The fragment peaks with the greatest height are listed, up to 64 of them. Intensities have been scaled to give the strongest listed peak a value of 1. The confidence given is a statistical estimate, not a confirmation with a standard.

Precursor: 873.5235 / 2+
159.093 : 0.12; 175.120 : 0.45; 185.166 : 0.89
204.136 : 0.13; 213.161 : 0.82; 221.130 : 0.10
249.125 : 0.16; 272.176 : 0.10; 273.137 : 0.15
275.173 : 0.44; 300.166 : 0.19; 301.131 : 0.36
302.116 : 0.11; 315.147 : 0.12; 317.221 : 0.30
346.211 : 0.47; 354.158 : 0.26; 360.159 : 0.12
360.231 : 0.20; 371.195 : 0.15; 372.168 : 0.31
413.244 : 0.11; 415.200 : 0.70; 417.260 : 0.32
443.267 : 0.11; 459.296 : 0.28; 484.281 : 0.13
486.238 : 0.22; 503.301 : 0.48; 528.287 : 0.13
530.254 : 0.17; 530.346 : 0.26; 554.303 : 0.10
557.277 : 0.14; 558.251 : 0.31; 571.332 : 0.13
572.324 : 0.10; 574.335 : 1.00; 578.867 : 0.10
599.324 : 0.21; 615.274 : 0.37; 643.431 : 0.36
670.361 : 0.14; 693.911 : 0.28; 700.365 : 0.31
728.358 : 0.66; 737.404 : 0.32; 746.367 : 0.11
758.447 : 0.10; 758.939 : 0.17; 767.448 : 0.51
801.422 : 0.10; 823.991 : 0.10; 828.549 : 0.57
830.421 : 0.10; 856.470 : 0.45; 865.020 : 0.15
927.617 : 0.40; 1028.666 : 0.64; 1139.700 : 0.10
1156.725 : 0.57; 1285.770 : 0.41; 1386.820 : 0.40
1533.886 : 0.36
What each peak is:
  175.120 y1 +R
  417.260 y3 +NK
  530.346 y4 +I
  643.431 y5 +L
  828.549 y6 +K(cam)
  927.617 y7 +V
  1028.666 y8 +T
  1156.725 y9 +Q
  578.867 y9^2
  1285.770 y10 +E
  1386.820 y11 +T
  693.911 y11^2
  1533.886 y12 +F
  767.448 y12^2
  823.991 y13^2 +I
  213.161 b2 +VI
  360.231 b3 +F
  1139.700 y9-17
  758.447 y12-18^2
  758.939 y12-17^2
  443.267 b4-18
  700.365 b6-18
  801.422 b7-18
  185.166 a2
  221.130 internal-FT-28
  249.125 internal-FT
Sequence: VIFTEQTVK(cam)LINKR (prob. 0.90)
Modifications: carbamidomethylation on K9
Molecular formula: C79H136N22O22
Precursor mass error: +7.2 ppm
Matched intensity: 47%
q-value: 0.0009
Measured neutral mass: 1745.032 Da
Order not shown by the fragments: N12-K13

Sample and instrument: The sample comes from Bombyx mori. Sample details: material: whole animal; time: egg, freshly laid (white); stage: egg. Digestion: trypsin. The measurements used Orbitrap Exploris 480 as the mass spectrometer and HCD for fragmentation.